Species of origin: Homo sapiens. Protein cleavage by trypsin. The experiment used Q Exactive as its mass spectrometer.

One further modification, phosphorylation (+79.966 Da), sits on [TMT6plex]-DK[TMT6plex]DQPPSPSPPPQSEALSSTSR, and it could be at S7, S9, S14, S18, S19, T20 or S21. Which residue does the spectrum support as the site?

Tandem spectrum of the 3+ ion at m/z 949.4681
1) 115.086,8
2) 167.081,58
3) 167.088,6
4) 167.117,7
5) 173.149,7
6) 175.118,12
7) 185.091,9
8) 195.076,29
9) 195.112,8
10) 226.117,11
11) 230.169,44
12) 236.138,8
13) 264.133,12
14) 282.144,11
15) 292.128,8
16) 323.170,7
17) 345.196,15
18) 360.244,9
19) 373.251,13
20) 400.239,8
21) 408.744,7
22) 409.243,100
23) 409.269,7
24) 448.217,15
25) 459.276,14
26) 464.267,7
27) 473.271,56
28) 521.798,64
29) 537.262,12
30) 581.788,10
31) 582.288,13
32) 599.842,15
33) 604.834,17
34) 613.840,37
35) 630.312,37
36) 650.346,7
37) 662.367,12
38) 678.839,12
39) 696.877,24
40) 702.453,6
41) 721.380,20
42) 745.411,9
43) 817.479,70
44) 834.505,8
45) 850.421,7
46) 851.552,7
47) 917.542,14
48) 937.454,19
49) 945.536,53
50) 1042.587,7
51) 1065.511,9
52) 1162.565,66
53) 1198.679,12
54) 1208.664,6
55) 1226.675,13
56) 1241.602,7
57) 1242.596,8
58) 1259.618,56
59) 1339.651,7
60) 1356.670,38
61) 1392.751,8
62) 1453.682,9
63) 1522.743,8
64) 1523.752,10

Looking at b(7)²⁺ at 613.840, b(8)²⁺ at 662.367 and b(7) at 1226.675, the match is with S9, not with S7. The ion evidence from y(11) at 1162.565, y(12) at 1259.618 and y(13) at 1356.670 matches a modified S9 and not a modification on S14. Supporting ion data: y(11) at 1162.565, y(12) at 1259.618 and y(13) at 1356.670. Fit: S9, not S18. The peptide is [TMT6plex]-DK[TMT6plex]DQPPSPS[Phospho]PPPQSEALSSTSR; the site is S9.

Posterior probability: 99%
Fragment matches:
b(3)²⁺	409.243
b(3)	817.479
y(11)	1162.565
b(5)²⁺	521.798
int. PS-H2O	167.081
y(12)	1259.618
b(4)²⁺	473.271
b(4)	945.536
intact tag	230.169
y(13)	1356.670
y(12)²⁺	630.312
b(7)²⁺	613.840
b(9)-H3PO4²⁺	696.877
y(7)	721.380
y(9)	937.454
b(7)-H2O²⁺	604.834
b(1)	345.196
a(4)	917.542
y(11)²⁺ M+1	582.288
b(7)	1226.675
b(8)²⁺	662.367
y(1)	175.118
int. PPS-H2O	264.133
y(13)²⁺	678.839
y(5)	537.262
a(7)	1198.679
int. PPS	282.144
int. QP	226.117
y(15)-H3PO4 M+1	1523.752
y(11)²⁺	581.788
int. PS	185.091
y(10)	1065.511
y(15)-H3PO4	1522.743
int. PP	195.112
b(19)²⁺	1242.596
b(3)-H2O²⁺	400.239
b(9)-H3PO4	1392.751
int. PP-CO	167.117
y(12)-H2O	1241.602
y(6)	650.346
b(5)	1042.587
y(13)-NH3	1339.651
y(8)	850.421
b(4)-H2O²⁺	464.267
int. QPP	323.170
b(2)	702.453
b(7)-H2O	1208.664